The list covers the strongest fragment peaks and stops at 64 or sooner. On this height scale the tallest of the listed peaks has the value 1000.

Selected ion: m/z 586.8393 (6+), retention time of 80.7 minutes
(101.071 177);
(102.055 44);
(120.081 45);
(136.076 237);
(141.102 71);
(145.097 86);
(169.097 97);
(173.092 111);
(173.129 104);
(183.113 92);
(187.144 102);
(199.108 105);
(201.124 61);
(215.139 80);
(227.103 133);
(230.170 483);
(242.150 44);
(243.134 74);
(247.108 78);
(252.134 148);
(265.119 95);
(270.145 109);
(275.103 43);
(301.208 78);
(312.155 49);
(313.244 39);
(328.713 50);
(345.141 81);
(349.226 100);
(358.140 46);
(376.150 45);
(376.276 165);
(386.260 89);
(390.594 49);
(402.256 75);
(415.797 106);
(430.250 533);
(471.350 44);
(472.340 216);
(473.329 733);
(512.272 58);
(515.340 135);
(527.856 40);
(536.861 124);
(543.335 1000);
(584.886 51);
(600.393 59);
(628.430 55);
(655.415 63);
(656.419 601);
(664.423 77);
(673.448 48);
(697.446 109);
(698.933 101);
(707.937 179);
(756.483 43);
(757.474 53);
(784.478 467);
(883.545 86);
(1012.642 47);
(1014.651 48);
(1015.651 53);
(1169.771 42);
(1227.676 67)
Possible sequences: {"[TMT6plex]-AELIQVTAGDPATLEYTVSGTPELK[TMT6plex]PK[TMT6plex]": "99%"}
Calculated mass: 3514.9743 Da
Matched intensity: 91%
Bond coverage: 16 of 26
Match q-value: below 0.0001
Measured neutral mass: 3514.992 Da
Residues whose order the peaks leave open: T7-D10, P11-T17, G20-T21
Interpreted peaks:
(101.071 177) "imm Q";
(102.055 44) "imm E";
(120.081 45) "unknown";
(136.076 237) "imm Y";
(141.102 71) "internal PA-CO";
(145.097 86) "internal TA-CO";
(169.097 97) "internal PA";
(173.092 111) "internal TA";
(173.129 104) "internal VT-CO";
(183.113 92) "internal VT-H2O";
(187.144 102) "internal TL-CO";
(199.108 105) "internal TP";
(201.124 61) "internal VT";
(215.139 80) "internal TL";
(227.103 133) "internal PE";
(230.170 483) "intact tag";
(242.150 44) "internal IQ";
(243.134 74) "internal EL";
(247.108 78) "internal YT-H2O";
(252.134 148) "internal PAT-H2O";
(265.119 95) "internal YT";
(270.145 109) "internal PAT";
(275.103 43) "unknown";
(301.208 78) "b1";
(312.155 49) "unknown";
(313.244 39) "unknown";
(328.713 50) "unknown";
(345.141 81) "internal TAGD";
(349.226 100) "unknown";
(358.140 46) "unknown";
(376.150 45) "unknown";
(376.276 165) "y1";
(386.260 89) "unknown";
(390.594 49) "y6^3+";
(402.256 75) "a2";
(415.797 106) "y3^2+";
(430.250 533) "b2";
(471.350 44) "internal LK[TMT6plex]";
(472.340 216) "y4^2+";
(473.329 733) "y2";
(512.272 58) "internal PATLE";
(515.340 135) "a3";
(527.856 40) "y5-H2O^2+";
(536.861 124) "y5^2+";
(543.335 1000) "b3";
(584.886 51) "unknown";
(600.393 59) "internal ELK[TMT6plex]";
(628.430 55) "unknown";
(655.415 63) "y8-H2O^2+";
(656.419 601) "b4";
(664.423 77) "y8^2+";
(673.448 48) "unknown";
(697.446 109) "internal PELK[TMT6plex]";
(698.933 101) "y9-H2O^2+";
(707.937 179) "y9^2+";
(756.483 43) "a5";
(757.474 53) "y10^2+";
(784.478 467) "b5";
(883.545 86) "b6";
(1012.642 47) "unknown";
(1014.651 48) "unknown";
(1015.651 53) "unknown";
(1169.771 42) "y6";
(1227.676 67) "b10"

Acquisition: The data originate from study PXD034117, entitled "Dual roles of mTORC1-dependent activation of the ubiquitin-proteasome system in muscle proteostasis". Derived from Mus musculus. Recorded for this sample: material: skeletal muscle. The protease here was trypsin. The measurements were made on Q Exactive HF.